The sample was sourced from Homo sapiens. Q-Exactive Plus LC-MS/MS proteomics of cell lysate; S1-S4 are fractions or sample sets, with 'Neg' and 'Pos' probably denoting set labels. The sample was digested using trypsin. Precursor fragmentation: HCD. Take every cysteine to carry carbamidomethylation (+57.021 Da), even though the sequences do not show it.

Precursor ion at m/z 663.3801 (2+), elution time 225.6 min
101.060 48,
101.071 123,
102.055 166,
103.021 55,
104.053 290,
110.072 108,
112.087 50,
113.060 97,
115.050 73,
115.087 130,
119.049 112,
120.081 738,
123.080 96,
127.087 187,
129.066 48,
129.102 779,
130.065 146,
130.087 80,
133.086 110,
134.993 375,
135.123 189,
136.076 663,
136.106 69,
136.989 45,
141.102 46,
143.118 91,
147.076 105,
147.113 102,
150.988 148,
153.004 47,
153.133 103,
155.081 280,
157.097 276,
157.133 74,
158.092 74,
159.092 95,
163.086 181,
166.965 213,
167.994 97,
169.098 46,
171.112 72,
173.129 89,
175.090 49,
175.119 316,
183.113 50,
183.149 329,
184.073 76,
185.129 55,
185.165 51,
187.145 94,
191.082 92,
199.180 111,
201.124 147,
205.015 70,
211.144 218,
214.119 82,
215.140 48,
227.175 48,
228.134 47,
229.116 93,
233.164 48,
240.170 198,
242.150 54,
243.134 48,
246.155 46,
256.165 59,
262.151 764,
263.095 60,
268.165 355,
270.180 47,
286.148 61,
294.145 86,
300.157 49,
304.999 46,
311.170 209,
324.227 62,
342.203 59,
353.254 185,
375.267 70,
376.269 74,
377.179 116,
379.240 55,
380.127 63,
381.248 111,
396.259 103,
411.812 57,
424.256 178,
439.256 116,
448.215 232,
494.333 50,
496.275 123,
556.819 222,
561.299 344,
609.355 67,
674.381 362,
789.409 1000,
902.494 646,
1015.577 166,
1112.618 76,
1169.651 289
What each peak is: y(1) 175.119, y(2) 262.151, y(3) 377.179, y(4) 448.215, y(5) 561.299, y(6) 674.381, y(7) 789.409, y(8) 902.494, y(9) 1015.577, y(10)^2 556.819, y(11) 1169.651, b(1) 157.097, b(2) 214.119, b(3) 311.170, b(4) 424.256, y(1)-NH3 158.092, a(1) 129.102, a(4) 396.259, int GPL 268.165, int LAD 300.157, int PLL 324.227, int LLD 342.203, int GPLL 381.248, int PLLD 439.256, Imm-R-NH3 112.087
Peptide candidates:
1. [Carbamyl]-LGPLLDILADSR, 90%
Theoretical neutral mass: 1324.7351 Da | Matched intensity: 44% | Bonds covered: 11 of 11 | Protein's organism: Homo sapiens